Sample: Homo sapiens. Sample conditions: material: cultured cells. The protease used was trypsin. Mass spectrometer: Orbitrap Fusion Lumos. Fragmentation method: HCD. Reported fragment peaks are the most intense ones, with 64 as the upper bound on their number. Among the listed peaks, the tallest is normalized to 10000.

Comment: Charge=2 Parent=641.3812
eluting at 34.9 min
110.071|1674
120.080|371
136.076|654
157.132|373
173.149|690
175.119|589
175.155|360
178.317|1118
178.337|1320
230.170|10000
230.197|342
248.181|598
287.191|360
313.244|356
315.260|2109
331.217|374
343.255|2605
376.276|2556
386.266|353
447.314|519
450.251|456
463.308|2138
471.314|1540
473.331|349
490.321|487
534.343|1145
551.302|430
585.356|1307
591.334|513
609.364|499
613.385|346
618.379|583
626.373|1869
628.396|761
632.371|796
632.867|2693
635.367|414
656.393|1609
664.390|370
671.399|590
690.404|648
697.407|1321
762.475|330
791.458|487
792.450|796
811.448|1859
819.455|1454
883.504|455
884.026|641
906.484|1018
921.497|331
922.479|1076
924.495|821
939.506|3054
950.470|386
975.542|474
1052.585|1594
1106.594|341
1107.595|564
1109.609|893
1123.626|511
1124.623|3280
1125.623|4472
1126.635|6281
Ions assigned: 376.276 is y1, 463.308 is y2, 626.373 is y3, 697.407 is y4, 811.448 is y5, 939.506 is y6, 343.255 is b1, 471.314 is b2, 585.356 is b3, 656.393 is b4, 819.455 is b5, 906.484 is b6, 921.497 is y6-H2O, 922.479 is y6-NH3, 315.260 is a1, 628.396 is a4, 791.458 is a5, 632.371 is parent-H2O^2+, 632.867 is parent-NH3^2+, 136.076 is imm(Y), 230.170 is tag ion
Top hit: (tmt)-IQNAYSK(tmt)
Probability: 99%
Modifications: a TMT 6/10/11-plex tag on the N-terminus and a TMT 6/10/11-plex tag on K7
Intensity explained: 52%
Bond coverage: 6 of 6
Neutral mass: 1280.748 Da
Order not shown by the fragments: none